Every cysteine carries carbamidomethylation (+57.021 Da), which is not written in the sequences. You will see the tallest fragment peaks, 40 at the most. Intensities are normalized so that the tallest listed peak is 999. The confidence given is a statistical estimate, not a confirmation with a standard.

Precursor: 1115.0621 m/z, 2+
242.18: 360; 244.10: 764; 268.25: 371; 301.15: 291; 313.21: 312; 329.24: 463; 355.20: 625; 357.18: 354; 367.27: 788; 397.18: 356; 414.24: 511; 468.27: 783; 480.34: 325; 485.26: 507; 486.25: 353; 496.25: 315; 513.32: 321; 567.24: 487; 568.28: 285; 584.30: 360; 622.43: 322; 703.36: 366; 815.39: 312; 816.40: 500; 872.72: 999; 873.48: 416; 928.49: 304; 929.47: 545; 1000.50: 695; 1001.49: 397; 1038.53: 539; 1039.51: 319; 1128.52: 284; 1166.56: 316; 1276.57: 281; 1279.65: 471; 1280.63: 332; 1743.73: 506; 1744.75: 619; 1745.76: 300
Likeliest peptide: no peptide assigned

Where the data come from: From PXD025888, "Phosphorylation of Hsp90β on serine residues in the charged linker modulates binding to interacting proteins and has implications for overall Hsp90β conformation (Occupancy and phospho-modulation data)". Sample source (organism): Homo sapiens. Source instrument: Orbitrap Fusion. The fragment scans are low resolution (about ±0.5 m/z).